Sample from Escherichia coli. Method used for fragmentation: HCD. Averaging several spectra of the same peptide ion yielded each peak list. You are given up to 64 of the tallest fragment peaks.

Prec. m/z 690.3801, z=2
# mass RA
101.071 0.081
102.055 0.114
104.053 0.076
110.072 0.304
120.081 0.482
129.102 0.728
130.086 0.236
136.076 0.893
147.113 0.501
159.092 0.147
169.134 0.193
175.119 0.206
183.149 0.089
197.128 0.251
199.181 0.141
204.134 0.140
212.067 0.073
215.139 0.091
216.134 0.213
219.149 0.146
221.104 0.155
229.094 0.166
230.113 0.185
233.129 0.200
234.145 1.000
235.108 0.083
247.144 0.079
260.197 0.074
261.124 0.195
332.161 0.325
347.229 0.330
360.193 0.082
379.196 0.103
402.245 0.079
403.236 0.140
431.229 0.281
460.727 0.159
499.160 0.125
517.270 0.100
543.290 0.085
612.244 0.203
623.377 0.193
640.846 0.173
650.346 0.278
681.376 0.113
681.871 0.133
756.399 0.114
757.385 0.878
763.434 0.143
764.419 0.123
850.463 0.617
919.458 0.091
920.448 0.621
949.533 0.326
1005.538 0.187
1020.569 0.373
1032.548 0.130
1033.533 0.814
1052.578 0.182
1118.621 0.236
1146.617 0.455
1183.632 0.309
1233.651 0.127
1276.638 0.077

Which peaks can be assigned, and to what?
imm. Y 136.076 | a2 169.134 | y1 175.119 | b2 197.128 | internal PYA 332.161 | b3 360.193 | a4 403.236 | b4 431.229 | y12++ 640.846 | y6 650.346 | prec-H2O++ 681.376 | prec-NH3++ 681.871 | y7 763.434 | y8 850.463 | y9 949.533 | y10 1020.569 | y11 1183.632

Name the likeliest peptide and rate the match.
VPYAVSISLSTSR
Probability correct: 99%